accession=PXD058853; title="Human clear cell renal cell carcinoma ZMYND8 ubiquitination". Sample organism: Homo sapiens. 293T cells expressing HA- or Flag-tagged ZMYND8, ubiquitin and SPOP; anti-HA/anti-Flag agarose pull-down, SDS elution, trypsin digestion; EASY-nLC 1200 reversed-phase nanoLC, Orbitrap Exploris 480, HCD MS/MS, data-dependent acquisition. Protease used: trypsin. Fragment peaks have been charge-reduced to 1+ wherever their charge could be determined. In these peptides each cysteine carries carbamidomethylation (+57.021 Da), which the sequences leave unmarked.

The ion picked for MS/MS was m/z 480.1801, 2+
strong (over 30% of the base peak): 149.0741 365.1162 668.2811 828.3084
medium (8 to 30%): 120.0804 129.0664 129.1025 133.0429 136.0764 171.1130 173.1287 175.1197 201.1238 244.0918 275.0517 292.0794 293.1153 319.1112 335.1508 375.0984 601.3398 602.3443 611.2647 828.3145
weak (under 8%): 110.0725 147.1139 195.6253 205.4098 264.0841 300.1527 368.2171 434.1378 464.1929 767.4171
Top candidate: MCGFECR
Chance of being right: 99%
Next best: none
Modifications: only the fixed ones
Formula: C37H58N12O12S3
Calculated mass: 958.3459 Da
Error: -0.3 ppm
Share of listed intensity explained: 39%
Cleavages seen: 6 of 6
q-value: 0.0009
Source protein: Pre-mRNA-processing-splicing factor 8 (PRPF8, Q6P2Q9)
Position in protein: 1189-1195
Precursor neutral mass: 958.346 Da
Termini: one end was not made by the enzyme
Order taken from the database: none
Annotated peaks:
imm(F) 120.0804
imm(C(cam)) 133.0429
y1 175.1197
a2 264.0841
b2 292.0794
y2 335.1508
y3 464.1929
y4 611.2647
y5 668.2811
y6 828.3145